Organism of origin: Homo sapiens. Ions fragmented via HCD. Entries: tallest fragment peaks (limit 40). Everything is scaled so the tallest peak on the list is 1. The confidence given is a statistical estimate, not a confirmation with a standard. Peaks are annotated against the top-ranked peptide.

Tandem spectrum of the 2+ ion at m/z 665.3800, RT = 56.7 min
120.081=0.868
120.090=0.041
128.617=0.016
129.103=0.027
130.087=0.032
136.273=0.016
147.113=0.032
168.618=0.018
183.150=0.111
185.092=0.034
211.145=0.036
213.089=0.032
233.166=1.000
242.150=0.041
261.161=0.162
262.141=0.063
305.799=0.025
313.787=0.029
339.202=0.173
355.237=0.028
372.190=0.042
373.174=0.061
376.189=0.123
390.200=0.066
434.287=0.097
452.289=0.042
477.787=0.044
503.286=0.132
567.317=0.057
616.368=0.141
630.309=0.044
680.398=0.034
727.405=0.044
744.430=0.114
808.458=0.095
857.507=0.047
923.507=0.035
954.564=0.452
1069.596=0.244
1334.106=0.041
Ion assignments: 147.113 is y1 +K, 262.141 is y2 +D, 390.200 is y3 +Q, 503.286 is y4 +L, 616.368 is y5 +L, 744.430 is y6 +Q, 857.507 is y7 +L, 954.564 is y8 +P, 477.787 is y8++, 1069.596 is y9 +D, 261.161 is b2 +FI, 376.189 is b3 +D, 129.103 is y1-H2O, 130.087 is y1-NH3, 372.190 is y3-H2O, 373.174 is y3-NH3, 727.405 is y6-NH3, 233.166 is a2, 183.150 is PL-CO internal, 185.092 is DP-CO internal, 211.145 is PL internal, 213.089 is DP internal, 242.150 is LQ internal, 339.202 is PLQ internal, 355.237 is LQL internal, 452.289 is PLQL internal, 120.081 is imm(F)
Top candidate: FIDPLQLLQDK [0.99]
Modified residues: none
Cleavages seen: 9 of 10
From protein: Endophilin-A3 (SH3GL3, Q99963)
Protein positions: 139-149
Observed mass: 1328.745 Da
Residues the ladder does not order: F1-I2